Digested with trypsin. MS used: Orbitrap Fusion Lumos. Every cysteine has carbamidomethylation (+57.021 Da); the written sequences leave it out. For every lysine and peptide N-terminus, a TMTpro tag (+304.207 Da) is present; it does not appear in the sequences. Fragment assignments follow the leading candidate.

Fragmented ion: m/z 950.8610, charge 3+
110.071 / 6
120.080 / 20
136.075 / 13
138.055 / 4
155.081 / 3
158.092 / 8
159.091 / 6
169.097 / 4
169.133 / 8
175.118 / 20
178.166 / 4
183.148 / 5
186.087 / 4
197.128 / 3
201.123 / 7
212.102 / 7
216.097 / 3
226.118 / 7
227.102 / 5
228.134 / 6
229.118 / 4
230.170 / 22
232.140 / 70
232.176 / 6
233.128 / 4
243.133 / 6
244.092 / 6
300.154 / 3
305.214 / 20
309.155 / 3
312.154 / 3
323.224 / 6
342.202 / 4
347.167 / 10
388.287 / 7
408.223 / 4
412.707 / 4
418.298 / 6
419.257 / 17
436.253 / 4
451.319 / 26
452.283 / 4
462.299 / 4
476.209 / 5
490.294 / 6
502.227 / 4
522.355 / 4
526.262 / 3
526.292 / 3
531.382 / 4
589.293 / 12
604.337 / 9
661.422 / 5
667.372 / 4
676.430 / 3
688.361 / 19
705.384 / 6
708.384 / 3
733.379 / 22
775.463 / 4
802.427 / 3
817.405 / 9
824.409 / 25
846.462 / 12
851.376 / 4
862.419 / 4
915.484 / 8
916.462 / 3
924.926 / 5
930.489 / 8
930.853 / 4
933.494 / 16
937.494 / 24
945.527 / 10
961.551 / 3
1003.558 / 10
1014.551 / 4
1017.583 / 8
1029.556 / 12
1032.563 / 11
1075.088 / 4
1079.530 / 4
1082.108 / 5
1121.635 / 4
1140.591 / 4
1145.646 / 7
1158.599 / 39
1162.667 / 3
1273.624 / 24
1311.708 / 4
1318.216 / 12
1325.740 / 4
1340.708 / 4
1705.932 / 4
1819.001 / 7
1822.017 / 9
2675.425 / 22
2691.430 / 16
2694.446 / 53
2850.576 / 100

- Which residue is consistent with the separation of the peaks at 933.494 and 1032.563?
  It works out to 99.069, which fits valine (V) (residue mass 99.068).

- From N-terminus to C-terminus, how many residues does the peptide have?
  Number of residues: 20.

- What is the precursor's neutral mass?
  2849.561 Da, where the mass equals 3 times (m/z − 1.00728).

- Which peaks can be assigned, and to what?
  y1 +R 175.12; y2 +G 232.14; y3 +D 347.17; y4 +E 476.21; y5 +L 589.29; y6 +V 688.36; y7 +E 817.41; y8 +L 930.49; y9 +V 1029.56; y10 +E 1158.60; y11 +D 1273.62; y12 +K 1705.93; y13 +L 1819.00; b1 +N 419.26; b2 +A 490.29; b3 +N 604.34; b4 +E 733.38; b5 +L 846.46; b6 +S 933.49; b7 +V 1032.56; b8 +L 1145.65; b11 +KDE 1822.02; b13 2+ +VL 1017.58; b14 2+ +E 1082.11; y1-NH3 158.09; y10-H2O 1140.59; b6-H2O 915.48; b6-NH3 916.46; b7-H2O 1014.55; a2 462.30; a4 705.38; precursor 2850.58; int EVL 342.20; int LKD 661.42; whole tag 305.21

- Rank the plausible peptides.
  1. NANELSVLKDEVLEVLEDGR: confident, 99%